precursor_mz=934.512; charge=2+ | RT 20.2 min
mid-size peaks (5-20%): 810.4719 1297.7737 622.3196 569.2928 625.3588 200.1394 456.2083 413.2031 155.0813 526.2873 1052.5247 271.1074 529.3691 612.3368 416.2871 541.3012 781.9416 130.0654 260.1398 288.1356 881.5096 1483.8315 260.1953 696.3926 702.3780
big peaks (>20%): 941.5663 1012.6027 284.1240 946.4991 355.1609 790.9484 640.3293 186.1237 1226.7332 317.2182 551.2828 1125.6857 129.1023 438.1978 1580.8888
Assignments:
260.20 y(2) +KI
317.22 y(3) +G
416.29 y(4) +V
529.37 y(5) +L
941.57 y(9)
1012.60 y(10) +A
1125.69 y(11) +L
1226.73 y(12) +T
1297.77 y(13) +A
1483.83 y(15) +GE
1580.89 y(16) +P
790.95 y(16)(2+)
288.14 b(2) +WT
781.94 y(16)-H2O(2+)
260.14 a(2)
155.08 internal PG
186.12 internal GK
284.12 internal PGE
355.16 internal PGEA
413.20 internal PSLD
456.21 internal PGEAT
526.29 internal PSLDL
569.29 internal PGEATL
625.36 internal PSLDLV
Hits:
* WTPGEATLAPSLDLVGKI: 99%
Chemical formula: C86H138N20O26 | Monoisotopic mass: 1867.0091 Da | Explained intensity: 68% | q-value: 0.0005 | Measured neutral mass: 1867.009 Da

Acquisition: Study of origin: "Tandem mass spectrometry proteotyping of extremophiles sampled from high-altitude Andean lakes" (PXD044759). Sample conditions: organism: unclassified Chromatiaceae bacterium; strain: isolate SS13; material: cells. Digestion protease: trypsin. For these measurements the instrument was Q Exactive HF.